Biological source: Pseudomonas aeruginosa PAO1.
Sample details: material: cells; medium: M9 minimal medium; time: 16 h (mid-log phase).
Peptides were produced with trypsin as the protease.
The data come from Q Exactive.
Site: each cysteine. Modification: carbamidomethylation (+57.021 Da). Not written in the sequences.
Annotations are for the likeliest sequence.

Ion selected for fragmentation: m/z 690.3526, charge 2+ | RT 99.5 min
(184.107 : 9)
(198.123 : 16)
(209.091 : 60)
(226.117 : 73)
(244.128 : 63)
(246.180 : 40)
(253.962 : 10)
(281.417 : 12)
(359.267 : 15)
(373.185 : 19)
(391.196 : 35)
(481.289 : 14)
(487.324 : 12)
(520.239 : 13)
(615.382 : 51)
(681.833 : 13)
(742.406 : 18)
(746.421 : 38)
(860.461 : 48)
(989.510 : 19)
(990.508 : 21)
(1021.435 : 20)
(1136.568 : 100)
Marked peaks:
246.180 → y2
359.267 → y3
487.324 → y4
615.382 → y6
746.421 → y7
860.461 → y8
989.510 → y9
1136.568 → y10
244.128 → b2
391.196 → b3
520.239 → b4
1021.435 → b9
226.117 → b2-H2O
373.185 → b3-H2O
681.833 → precursor-NH3^2
990.508 → y9 iso1
Match: DKFENMGAQLVK, 0.99
Modifications: none | Chemical formula: C60H98N16O19S | Explained intensity: 81% | Bond coverage: 8 of 11 | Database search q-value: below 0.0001 | Protein: Chaperonin GroEL (groEL, P30718) | Protein's organism: Pseudomonas aeruginosa | Observed mass: 1378.691 Da